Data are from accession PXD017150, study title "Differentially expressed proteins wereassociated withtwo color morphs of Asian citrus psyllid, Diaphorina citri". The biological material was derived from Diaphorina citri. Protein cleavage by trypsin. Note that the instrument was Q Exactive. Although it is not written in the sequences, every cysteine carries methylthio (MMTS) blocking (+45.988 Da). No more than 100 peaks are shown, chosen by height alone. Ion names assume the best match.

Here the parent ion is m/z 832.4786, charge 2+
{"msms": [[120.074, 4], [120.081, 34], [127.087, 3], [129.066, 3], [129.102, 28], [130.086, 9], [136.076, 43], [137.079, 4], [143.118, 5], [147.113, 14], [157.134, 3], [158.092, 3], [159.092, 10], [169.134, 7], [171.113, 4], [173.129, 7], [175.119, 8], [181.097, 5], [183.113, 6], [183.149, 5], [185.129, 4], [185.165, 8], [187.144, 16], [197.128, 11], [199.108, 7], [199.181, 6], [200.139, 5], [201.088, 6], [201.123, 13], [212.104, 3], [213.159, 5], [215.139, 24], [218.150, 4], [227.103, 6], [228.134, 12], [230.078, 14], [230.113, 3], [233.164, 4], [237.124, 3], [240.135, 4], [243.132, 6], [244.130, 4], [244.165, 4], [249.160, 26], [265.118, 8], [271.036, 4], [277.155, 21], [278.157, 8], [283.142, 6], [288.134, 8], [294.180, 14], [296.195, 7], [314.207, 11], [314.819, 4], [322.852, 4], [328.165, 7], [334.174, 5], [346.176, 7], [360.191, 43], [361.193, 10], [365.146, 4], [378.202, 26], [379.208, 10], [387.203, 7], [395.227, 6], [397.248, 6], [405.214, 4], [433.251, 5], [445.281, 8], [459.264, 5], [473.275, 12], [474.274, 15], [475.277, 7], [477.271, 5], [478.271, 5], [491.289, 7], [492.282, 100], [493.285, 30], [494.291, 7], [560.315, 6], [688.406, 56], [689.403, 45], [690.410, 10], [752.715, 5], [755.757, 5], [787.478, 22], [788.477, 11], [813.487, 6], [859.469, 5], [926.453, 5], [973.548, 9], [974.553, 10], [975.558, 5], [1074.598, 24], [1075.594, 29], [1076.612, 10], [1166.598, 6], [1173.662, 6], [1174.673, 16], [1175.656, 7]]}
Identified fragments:
147.113  y1+ +K
294.180  y2+ +F
395.227  y3+ +T
492.282  y4+ +P
688.406  y6+ +PV
787.478  y7+ +V
973.548  y8+ +W
1074.598  y9+ +T
1173.662  y10+ +V
277.155  b2+ +LY
378.202  b3+ +T
491.289  b4+ +L
129.102  y1-H2O+
130.086  y1-NH3+
474.274  y4-H2O+
360.191  b3-H2O+
473.275  b4-H2O+
859.469  b7-H2O+
249.160  a2+
169.134  int VP-CO
171.113  int PT-CO
173.129  int VT-CO
181.097  int PT-H2O
183.113  int VT-H2O
185.165  int LV-CO
187.144  int TL-CO
197.128  int VP
199.108  int PT
201.123  int VT
213.159  int LV
215.139  int TL
237.124  int YT-CO
265.118  int YT
288.134  int TW
296.195  int VPV
314.207  int TLV
328.165  int PTF-H2O
346.176  int PTF
387.203  int VTW
477.271  int YTLV
120.081  imm(F)
136.076  imm(Y)
159.092  imm(W)
137.079  imm(Y) isotope
278.157  b2+ isotope
361.193  b3-H2O+ isotope
379.208  b3+ isotope
475.277  y4-H2O+ isotope
493.285  y4+ isotope
494.291  y4+ 2nd isotope
689.403  y6+ isotope
690.410  y6+ 2nd isotope
788.477  y7+ isotope
974.553  y8+ isotope
975.558  y8+ 2nd isotope
1075.594  y9+ isotope
Shortlist:
  LYTLVTWVPVPTFK, probability 0.99
Modified residues: none
Formula: C84H126N16O19
Monoisotopic mass: 1662.9385 Da
Matched intensity: 78%
Bonds covered: 11 of 13
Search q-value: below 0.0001
Stretches of unproven order: L1-Y2, P9-V10